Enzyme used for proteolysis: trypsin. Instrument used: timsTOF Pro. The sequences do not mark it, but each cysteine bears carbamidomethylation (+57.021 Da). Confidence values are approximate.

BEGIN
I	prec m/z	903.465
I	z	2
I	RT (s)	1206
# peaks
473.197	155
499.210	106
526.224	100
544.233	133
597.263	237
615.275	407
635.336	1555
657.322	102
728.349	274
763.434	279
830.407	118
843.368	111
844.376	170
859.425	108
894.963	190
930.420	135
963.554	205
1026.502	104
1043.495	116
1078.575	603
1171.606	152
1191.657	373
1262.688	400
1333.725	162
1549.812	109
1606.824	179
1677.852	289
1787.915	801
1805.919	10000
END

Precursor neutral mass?
Result 1804.915 Da; calc: (m/z − 1.00728) × 2.

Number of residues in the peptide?
Residue count: 18.

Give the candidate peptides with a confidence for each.
AGAGTDAAIDSLKPYLDK 99%

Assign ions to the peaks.
b6 473.197
b7-18 526.224
b7 544.233
b8-18 597.263
b8 615.275
y5 635.336
b9 728.349
y6 763.434
b17(2+) 830.407
b10 843.368
y17-17(2+) 859.425
prec-17(2+) 894.963
b11 930.420
y8 963.554
b12 1043.495
y9 1078.575
b13 1171.606
y10 1191.657
y11 1262.688
y12 1333.725
y14 1549.812
y15 1606.824
y16 1677.852
prec 1805.919

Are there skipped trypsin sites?
Missed sites: 0.

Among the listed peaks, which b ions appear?
b6, b7, b8, b9, b10, b11, b12, b13 and b17.